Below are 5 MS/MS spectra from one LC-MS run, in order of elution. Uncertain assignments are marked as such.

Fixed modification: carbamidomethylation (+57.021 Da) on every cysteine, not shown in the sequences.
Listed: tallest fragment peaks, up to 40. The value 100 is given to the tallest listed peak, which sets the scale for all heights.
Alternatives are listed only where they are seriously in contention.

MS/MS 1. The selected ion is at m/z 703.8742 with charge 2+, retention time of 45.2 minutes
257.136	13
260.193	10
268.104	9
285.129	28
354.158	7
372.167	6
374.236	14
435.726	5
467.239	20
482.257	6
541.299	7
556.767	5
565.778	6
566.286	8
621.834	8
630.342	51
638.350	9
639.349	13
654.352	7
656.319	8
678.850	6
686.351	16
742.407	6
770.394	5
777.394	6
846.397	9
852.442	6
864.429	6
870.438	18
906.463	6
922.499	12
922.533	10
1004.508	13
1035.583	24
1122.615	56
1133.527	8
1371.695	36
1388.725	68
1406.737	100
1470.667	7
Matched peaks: 260.193 (y2) | 374.236 (y3) | 638.350 (y5) | 922.499 (y8) | 1035.583 (y9) | 1122.615 (y10) | 630.342 (y11²⁺) | 372.167 (b3) | 656.319 (b6) | 870.438 (b8) | 435.726 (b8²⁺) | 621.834 (y11-NH3²⁺) | 354.158 (b3-H2O) | 467.239 (b4-H2O) | 852.442 (b8-H2O) | 257.136 (a2) | 1406.737 (parent)
Possible sequences:
1) FHSINGITYNLK, probability 99%
Calculated monoisotopic mass: 1405.7354 Da
Error: -1.1 ppm
Measured neutral mass: 1405.734 Da

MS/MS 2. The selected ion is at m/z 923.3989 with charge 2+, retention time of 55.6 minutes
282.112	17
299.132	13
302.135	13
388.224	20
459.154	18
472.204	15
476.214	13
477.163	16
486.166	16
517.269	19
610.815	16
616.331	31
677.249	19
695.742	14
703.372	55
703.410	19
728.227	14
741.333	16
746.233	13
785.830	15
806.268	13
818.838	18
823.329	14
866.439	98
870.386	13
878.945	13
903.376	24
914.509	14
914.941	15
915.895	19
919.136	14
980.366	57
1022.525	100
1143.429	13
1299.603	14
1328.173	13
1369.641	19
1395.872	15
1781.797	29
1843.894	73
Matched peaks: 388.224 (y3) | 517.269 (y4) | 616.331 (y5) | 703.372 (y6) | 866.439 (y7) | 1022.525 (y9) | 1369.641 (y12) | 477.163 (b4) | 677.249 (b6) | 980.366 (b9) | 1143.429 (b10) | 741.333 (y13-NH3²⁺) | 459.154 (b4-H2O) | 806.268 (b7-H2O) | 302.135 (int. TEA)
Possible sequences:
1) DMTEAEM[+15.9949]GVYSVEVNR, probability 99%
Calculated monoisotopic mass: 1844.7921 Da
Error: -4.8 ppm
Measured neutral mass: 1844.783 Da

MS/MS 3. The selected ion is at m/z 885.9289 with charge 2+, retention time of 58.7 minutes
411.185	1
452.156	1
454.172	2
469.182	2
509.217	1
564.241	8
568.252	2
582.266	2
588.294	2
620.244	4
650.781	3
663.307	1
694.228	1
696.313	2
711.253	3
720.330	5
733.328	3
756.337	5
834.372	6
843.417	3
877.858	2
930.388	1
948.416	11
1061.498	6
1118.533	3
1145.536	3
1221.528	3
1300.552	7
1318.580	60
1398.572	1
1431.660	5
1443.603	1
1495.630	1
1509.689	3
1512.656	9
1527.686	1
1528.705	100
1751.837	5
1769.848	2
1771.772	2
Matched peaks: 588.294 (y6) | 843.417 (y9) | 1145.536 (y13) | 509.217 (b4-H2O)
Possible sequences:
1) MFTFVGTGSPSAPADSAK, probability 60%
Measured neutral mass: 1769.843 Da

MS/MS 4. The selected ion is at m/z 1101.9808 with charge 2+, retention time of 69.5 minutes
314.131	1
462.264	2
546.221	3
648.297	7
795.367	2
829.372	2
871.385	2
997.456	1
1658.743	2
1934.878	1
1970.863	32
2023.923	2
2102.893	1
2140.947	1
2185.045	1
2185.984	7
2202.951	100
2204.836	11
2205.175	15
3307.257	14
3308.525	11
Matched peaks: 648.297 (y6) | 795.367 (y7) | 997.456 (y9) | 829.372 (y15²⁺) | 1970.863 (y18) | 546.221 (b5) | 871.385 (b8) | 2202.951 (parent) | 314.131 (int. PTD)
Possible sequences:
1) TMPTDPLDSTM[+15.9949]TTFPGSMEK, probability 90%
Calculated monoisotopic mass: 2201.9531 Da
Error: -2.7 ppm
Measured neutral mass: 2201.947 Da

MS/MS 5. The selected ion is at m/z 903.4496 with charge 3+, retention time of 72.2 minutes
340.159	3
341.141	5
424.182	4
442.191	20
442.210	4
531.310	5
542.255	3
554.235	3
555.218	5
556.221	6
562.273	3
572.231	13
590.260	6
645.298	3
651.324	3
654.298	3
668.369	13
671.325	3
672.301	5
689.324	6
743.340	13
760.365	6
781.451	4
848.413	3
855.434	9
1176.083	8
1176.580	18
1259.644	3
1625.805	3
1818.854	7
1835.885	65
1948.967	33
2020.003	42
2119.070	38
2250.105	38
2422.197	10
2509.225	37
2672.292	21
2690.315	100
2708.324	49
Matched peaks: 531.310 (y5) | 668.369 (y6) | 781.451 (y7) | 1835.885 (y16) | 1948.967 (y17) | 2020.003 (y18) | 2119.070 (y19) | 2250.105 (y20) | 1176.083 (y21²⁺) | 2422.197 (y22) | 2509.225 (y23) | 590.260 (b6) | 689.324 (b7) | 760.365 (b8) | 1818.854 (y16-NH3) | 340.159 (b4-H2O) | 341.141 (b4-NH3) | 442.191 (b5-NH3) | 672.301 (b7-NH3) | 743.340 (b8-NH3) | 855.434 (b9-H2O) | 2708.324 (parent) | 1176.580 (y21²⁺+i)
Possible sequences:
1) QASATMVALPYTSQSNNYIHIGVDK, probability 99%
Calculated monoisotopic mass: 2707.3276 Da
Error: -0.2 ppm
Measured neutral mass: 2707.327 Da

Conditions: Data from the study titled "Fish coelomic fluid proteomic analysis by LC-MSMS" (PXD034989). Proteins were subjected to digestion with trypsin. Spectra were acquired on timsTOF Pro.